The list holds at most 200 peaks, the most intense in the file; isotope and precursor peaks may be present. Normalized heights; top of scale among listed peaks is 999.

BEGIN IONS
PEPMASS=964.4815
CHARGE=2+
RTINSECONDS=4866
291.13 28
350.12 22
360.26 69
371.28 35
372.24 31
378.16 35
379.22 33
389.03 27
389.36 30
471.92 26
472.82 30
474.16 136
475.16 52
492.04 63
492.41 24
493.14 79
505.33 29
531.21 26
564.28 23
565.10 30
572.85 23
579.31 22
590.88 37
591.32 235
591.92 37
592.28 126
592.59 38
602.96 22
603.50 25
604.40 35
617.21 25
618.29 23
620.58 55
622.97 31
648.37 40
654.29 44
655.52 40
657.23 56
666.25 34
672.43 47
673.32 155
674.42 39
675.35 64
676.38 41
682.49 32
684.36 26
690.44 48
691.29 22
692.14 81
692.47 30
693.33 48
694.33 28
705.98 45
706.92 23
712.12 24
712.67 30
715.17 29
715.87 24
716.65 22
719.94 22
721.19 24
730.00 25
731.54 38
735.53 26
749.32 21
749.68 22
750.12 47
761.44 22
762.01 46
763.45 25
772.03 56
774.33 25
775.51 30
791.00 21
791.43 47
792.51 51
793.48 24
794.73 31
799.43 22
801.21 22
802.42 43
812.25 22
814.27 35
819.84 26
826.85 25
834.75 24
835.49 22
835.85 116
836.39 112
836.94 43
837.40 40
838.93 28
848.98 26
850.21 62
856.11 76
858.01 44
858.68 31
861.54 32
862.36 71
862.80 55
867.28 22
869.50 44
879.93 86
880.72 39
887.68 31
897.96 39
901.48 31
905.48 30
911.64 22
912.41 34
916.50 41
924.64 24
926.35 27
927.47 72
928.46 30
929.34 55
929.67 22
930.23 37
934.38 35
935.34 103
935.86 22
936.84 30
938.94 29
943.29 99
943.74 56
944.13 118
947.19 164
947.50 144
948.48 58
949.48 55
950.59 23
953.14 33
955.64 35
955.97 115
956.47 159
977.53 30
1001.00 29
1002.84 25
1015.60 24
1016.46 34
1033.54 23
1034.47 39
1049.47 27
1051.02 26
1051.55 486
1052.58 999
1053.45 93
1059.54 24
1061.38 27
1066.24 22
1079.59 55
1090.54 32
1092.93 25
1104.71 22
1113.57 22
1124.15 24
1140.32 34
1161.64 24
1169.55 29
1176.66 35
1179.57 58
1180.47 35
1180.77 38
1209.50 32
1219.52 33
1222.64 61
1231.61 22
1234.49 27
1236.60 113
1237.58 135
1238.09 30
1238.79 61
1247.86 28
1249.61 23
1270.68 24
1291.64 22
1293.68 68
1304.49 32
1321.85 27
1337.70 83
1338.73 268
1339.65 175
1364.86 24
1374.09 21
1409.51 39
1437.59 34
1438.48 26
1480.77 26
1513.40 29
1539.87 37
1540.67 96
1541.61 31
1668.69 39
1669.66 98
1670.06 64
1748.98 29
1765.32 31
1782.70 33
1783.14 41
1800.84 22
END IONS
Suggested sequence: [Formyl]-VYSNVTGKPYTSVDEIK
Confidence: 0.85
Runners-up: something unlisted, 0.15
Modified residues: formylation on the N-terminus
Matched intensity: 18%
Neutral mass: 1926.948 Da
Peaks accounted for: 291.13 = b2, 360.26 = b3-18, 371.28 = y3-18, 378.16 = b3, 474.16 = b4-18, 591.32 = b5, 673.32 = y6-17, 675.35 = b6-17, 690.44 = y6, 691.29 = y6 M+1, 692.14 = b6, 749.32 = b7, 791.43 = y7, 956.47 = b9-18, 1033.54 = y9-18, 1034.47 = y9-17, 1051.55 = y9, 1161.64 = y10-18, 1236.60 = y11, 1337.70 = y12, 1668.69 = b15

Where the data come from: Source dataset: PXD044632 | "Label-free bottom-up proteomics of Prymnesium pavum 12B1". The sample analysed here came from Prymnesium parvum. Experimental condition: strain: 12B1; material: lyophilized cell pellet; extract: tryptic peptides (urea/SDS lysate). The digest was prepared with trypsin. The peptide ions were fragmented by CID; the mass spectrometer was Orbitrap Fusion. Low-resolution MS/MS; allow 0.5 m/z on fragment masses.